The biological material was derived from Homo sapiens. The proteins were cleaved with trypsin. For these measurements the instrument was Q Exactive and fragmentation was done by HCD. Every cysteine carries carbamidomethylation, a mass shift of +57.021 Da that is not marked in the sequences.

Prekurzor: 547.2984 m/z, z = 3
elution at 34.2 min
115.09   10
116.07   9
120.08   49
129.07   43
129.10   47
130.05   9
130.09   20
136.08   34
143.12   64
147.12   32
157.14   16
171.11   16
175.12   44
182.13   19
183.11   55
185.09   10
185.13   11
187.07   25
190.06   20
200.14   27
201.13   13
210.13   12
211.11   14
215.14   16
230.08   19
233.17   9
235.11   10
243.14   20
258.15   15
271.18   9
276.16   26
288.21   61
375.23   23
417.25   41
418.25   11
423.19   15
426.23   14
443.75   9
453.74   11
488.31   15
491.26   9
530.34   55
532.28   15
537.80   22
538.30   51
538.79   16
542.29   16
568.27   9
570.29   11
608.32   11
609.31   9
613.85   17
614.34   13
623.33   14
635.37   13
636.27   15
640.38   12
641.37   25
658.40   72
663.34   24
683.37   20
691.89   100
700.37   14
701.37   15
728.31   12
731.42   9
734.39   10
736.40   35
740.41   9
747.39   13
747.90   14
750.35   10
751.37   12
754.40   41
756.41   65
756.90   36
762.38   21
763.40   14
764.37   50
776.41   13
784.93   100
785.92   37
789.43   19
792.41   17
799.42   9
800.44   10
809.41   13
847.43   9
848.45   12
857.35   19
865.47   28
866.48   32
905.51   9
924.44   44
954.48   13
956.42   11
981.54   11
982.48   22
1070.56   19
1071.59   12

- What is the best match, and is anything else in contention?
  AGEGVRPSPMQLELR
Estimated confidence: very strong, 99%

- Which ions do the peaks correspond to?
  129.07: b2, 175.12: y1, 271.18: y2-NH3, 288.21: y2, 417.25: y3, 426.23: b9++, 443.75: y7++, 530.34: y4, 613.85: y10++, 640.38: y5-H2O, 641.37: y5-NH3, 658.40: y5, 683.37: y12-NH3++, 691.89: y12++, 747.39: y13-H2O++, 747.90: y13-NH3++, 754.40: b8, 756.41: y13++, 776.41: y14-NH3++, 784.93: y14++, 789.43: y6, 982.48: b10, 1070.56: y9

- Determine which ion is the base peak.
  The peak at m/z 691.89 comes from y12++, that is, the last 12 residues (GVRPSPMQLELR), charge 2+.

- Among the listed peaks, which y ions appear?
  y1, y2, y3, y4, y5, y6, y7, y9, y10, y12, y13 and y14.

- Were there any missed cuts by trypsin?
  Missed sites: 0.